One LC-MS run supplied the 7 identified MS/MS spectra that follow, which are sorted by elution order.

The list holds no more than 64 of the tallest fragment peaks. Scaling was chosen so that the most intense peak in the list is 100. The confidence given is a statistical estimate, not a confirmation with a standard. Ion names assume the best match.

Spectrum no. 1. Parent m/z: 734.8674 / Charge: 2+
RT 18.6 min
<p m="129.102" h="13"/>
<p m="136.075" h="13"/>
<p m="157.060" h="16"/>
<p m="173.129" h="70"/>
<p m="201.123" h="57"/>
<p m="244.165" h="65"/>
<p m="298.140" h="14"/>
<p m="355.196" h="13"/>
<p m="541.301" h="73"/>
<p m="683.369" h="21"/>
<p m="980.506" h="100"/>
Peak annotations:
* 129.102 = y1-18
* 173.129 = a2
* 201.123 = b2
* 244.165 = y2
* 298.140 = int. PEA
* 355.196 = y3-18
* 541.301 = y5
* 683.369 = y7
* 980.506 = y10
Best candidate: SLSSNPEAAAPAEPK
Chance of being right: 90%
Modified residues: none
Theoretical neutral mass: 1467.7205 Da
Precursor mass error: -0.2 ppm
Bonds covered: 5 of 14
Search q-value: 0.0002
From protein: Small ribosomal subunit protein uS9 (rpsI, B8H554)

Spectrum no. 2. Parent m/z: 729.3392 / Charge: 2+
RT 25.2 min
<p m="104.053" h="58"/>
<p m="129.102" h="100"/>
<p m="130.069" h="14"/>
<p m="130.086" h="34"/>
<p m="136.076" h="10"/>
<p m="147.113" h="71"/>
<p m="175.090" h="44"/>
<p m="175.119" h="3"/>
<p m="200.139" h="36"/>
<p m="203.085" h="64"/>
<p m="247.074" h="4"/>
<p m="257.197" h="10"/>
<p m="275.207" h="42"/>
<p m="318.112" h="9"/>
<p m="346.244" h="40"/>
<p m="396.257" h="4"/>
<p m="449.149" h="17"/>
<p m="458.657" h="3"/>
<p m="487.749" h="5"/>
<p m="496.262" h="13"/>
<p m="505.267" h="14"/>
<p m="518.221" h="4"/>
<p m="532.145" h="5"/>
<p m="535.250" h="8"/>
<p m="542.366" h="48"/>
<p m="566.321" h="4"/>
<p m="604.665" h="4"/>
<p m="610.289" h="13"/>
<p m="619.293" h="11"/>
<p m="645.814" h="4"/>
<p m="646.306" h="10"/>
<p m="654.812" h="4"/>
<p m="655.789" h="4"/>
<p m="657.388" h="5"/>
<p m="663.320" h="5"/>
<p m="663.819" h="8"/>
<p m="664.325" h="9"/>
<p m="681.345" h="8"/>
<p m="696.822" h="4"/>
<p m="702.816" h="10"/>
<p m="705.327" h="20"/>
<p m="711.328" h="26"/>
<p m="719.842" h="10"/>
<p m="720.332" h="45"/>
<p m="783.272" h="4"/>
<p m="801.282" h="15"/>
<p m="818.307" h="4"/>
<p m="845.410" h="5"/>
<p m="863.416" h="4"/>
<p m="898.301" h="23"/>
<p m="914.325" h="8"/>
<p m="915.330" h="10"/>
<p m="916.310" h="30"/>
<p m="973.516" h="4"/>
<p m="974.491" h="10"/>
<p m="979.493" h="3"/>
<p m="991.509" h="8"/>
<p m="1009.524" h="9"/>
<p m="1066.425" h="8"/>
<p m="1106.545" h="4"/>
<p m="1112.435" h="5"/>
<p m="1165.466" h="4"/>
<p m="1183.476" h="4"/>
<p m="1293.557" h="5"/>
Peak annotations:
* 104.053 = imm. M
* 129.102 = y1-18
* 130.086 = y1-17
* 147.113 = y1
* 175.090 = a2
* 200.139 = int. AK
* 203.085 = b2
* 247.074 = int. MD
* 257.197 = y2-18
* 275.207 = y2
* 318.112 = int. AMD
* 346.244 = y3
* 396.257 = int. PVAK
* 449.149 = b4
* 496.262 = y9-18^2
* 505.267 = y9^2
* 542.366 = y5
* 619.293 = y11-18^2
* 654.812 = y12-18^2
* 663.819 = y12^2
* 664.325 = y6-17
* 681.345 = y6
* 720.332 = precursor-18^2
* 898.301 = b8-18
* 916.310 = b8
* 991.509 = y9-18
* 1009.524 = y9
* 1106.545 = y10-18
* 1112.435 = b10
* 1165.466 = b11-18
* 1183.476 = b11
* 1293.557 = b12-18
Best candidate: MAMDSLQDPVAKK and an aluminium ion in place of three protons (+23.958 Da), position not fixed by the fragments
Chance of being right: 90%
From protein: Soluble lytic murein transglycosylase SdpA (sdpA, A0A0H3C7P1)

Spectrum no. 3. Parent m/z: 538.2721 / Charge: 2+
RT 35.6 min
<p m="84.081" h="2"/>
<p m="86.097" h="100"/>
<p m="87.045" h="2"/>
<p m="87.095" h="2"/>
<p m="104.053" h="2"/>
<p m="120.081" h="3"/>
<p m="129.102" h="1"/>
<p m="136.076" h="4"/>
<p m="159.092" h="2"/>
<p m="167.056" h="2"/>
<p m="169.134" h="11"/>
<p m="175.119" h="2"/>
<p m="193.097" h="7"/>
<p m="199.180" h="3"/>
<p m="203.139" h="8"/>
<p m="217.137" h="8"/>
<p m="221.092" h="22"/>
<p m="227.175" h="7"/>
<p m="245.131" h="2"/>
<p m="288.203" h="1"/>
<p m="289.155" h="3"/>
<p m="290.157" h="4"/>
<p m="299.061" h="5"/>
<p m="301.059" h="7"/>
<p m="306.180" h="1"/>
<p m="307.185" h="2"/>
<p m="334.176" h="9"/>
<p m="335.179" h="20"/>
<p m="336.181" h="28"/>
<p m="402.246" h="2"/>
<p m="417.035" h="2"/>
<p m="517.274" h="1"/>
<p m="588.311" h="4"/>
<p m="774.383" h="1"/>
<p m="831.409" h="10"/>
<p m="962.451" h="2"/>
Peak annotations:
* 86.097 = imm. L/I
* 104.053 = imm. M
* 159.092 = imm. W
* 175.119 = y1
* 217.137 = a2
* 245.131 = b2
* 402.246 = y3
* 517.274 = y4
* 588.311 = y5
* 774.383 = y6
* 831.409 = y7
* 962.451 = y8
Best candidate: LMGWADQVR
Chance of being right: 98%
Modified residues: none
Theoretical neutral mass: 1074.5280 Da
Precursor mass error: +1.5 ppm
Bonds covered: 7 of 8
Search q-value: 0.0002
From protein: Pyruvate, phosphate dikinase (CCNA_01538, A0A0H3C7L8)

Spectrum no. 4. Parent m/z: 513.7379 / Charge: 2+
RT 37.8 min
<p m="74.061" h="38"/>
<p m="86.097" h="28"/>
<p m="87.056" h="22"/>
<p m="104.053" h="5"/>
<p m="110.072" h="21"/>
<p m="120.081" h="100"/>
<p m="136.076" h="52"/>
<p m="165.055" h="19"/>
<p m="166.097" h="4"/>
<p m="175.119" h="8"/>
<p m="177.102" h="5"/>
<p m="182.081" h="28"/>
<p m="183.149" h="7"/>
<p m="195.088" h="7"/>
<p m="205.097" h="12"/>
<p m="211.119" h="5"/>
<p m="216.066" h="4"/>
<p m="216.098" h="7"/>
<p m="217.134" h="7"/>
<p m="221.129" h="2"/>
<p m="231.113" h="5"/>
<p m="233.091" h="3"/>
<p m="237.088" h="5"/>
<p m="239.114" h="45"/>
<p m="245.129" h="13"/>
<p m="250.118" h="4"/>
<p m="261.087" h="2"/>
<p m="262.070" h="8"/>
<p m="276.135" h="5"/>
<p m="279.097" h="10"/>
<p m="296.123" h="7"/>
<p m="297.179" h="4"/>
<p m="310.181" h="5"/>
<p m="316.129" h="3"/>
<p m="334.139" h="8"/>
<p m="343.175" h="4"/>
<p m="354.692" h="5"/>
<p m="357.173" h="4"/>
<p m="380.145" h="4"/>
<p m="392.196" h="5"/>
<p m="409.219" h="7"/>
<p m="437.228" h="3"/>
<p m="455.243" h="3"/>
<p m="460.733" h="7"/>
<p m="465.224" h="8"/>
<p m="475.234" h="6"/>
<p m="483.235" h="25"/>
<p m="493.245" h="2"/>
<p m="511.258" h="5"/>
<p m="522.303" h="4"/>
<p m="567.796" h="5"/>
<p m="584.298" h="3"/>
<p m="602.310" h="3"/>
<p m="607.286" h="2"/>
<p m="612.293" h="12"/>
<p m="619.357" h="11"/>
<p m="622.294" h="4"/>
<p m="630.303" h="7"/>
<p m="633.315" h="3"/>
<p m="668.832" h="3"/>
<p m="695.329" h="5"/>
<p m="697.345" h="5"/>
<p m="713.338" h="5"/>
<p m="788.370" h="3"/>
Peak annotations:
* 74.061 = imm. T
* 87.056 = imm. N
* 110.072 = imm. H
* 120.081 = imm. F
* 136.076 = imm. Y
* 182.081 = y1
* 211.119 = a2
* 216.098 = int. TN
* 217.134 = int. PF-28
* 239.114 = b2
* 245.129 = int. PF
* 279.097 = y2-17
* 296.123 = y2
* 357.173 = b6-18^2
* 380.145 = y3-17
* 392.196 = int. PFF
* 455.243 = a4
* 465.224 = b4-18
* 483.235 = b4
* 493.245 = int. TPFF
* 602.310 = a5
* 607.286 = int. PFFTN
* 612.293 = b5-18
* 630.303 = b5
* 713.338 = b6-18
Best candidate: HTPFFTNY
Chance of being right: 98%
Modified residues: none
Theoretical neutral mass: 1025.4607 Da
Precursor mass error: +0.6 ppm
Bonds covered: 5 of 7
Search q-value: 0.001
From protein: Elongation factor Tu (tufA, Q99QM0)

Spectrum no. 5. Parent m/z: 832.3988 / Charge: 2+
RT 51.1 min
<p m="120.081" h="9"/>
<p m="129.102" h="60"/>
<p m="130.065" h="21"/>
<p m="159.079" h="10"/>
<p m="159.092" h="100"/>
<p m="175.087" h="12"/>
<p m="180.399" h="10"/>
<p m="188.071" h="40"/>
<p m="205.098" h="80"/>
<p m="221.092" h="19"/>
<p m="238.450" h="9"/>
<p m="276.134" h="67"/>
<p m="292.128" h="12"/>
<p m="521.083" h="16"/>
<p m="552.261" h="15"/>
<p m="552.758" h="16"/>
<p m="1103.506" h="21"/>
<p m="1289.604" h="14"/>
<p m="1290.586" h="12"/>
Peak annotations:
* 159.092 = imm. W
* 205.098 = y1
* 276.134 = y2
* 552.261 = b11^2
* 552.758 = b11^2+i
* 1103.506 = b11
* 1289.604 = b12
Best candidate: KIVSDGNGM(ox)NAWVAW
Chance of being right: 90%
Modified residues: oxidation on M9
Theoretical neutral mass: 1662.7824 Da
Precursor mass error: +0.4 ppm
Bonds covered: 4 of 14
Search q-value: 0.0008
From protein: Lysozyme C (LYZ, P00698)

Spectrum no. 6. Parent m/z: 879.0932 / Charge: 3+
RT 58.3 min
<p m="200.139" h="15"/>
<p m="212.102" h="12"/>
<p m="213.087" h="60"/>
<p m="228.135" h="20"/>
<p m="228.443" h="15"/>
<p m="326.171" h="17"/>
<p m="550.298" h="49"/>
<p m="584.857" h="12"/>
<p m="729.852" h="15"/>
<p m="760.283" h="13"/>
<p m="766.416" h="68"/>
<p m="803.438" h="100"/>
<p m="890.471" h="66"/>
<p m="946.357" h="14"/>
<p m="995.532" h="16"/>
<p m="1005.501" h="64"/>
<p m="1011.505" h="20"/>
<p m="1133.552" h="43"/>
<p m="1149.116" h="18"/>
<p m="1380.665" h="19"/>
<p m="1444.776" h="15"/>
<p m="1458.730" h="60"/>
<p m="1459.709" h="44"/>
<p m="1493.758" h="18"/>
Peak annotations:
* 200.139 = int. NL-28
* 212.102 = b3-18
* 213.087 = int. PD
* 228.135 = int. NL
* 326.171 = int. PDL
* 550.298 = y4
* 729.852 = y13^2
* 803.438 = y7
* 890.471 = y8
* 1005.501 = y9
* 1133.552 = y10
* 1458.730 = y13
Best candidate: ASANDLYNNLTPDLQDSPGVVFER
Chance of being right: 90%
Modified residues: none
Theoretical neutral mass: 2634.2562 Da
Precursor mass error: +0.6 ppm
Bonds covered: 6 of 23
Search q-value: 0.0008
From protein: Soluble lytic murein transglycosylase SdpA (sdpA, A0A0H3C7P1)

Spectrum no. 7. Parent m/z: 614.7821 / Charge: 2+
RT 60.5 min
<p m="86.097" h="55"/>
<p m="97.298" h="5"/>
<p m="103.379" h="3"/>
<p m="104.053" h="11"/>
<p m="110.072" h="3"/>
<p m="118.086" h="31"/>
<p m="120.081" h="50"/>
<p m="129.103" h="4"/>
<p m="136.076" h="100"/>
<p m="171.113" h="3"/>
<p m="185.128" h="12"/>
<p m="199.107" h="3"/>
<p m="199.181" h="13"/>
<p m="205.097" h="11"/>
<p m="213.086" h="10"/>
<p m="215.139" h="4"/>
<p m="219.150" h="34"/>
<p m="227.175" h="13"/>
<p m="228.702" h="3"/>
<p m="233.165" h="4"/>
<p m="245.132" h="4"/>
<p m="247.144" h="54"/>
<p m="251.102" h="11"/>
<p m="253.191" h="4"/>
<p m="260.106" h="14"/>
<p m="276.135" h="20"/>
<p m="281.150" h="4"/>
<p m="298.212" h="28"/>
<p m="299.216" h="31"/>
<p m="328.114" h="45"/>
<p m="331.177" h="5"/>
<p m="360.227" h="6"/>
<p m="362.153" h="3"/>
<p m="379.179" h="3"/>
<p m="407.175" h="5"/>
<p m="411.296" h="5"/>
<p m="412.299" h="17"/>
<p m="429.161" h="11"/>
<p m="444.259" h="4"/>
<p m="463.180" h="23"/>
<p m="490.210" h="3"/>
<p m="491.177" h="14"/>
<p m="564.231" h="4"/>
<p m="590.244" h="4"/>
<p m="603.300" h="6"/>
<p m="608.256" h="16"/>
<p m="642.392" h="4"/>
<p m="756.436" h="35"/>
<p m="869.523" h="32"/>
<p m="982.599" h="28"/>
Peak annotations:
* 86.097 = imm. L/I
* 104.053 = imm. M
* 118.086 = y1
* 120.081 = imm. F
* 136.076 = imm. Y
* 205.097 = b2
* 260.106 = int. GAM
* 276.135 = b3
* 281.150 = y2
* 328.114 = int. PDD
* 379.179 = a4
* 407.175 = b4
* 429.161 = int. TPDD
* 491.177 = int. PDDY
* 590.244 = y5-18
* 603.300 = b6-18
* 608.256 = y5
Best candidate: FGAMLTPDDYV
Chance of being right: 90%
Modified residues: none
Theoretical neutral mass: 1227.5482 Da
Precursor mass error: +1.2 ppm
Bonds covered: 6 of 10
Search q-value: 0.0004
From protein: Soluble lytic murein transglycosylase SdpA (sdpA, A0A0H3C7P1)

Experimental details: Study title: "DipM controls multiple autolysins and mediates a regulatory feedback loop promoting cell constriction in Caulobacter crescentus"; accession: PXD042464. The sample originates from Caulobacter vibrioides. Recorded for this sample: strain: NA1000 derivative; material: cells; extract: anti-FLAG co-immunoprecipitation after formaldehyde crosslinking. The proteins had been digested by trypsin. Acquisition: HCD on Q Exactive Plus.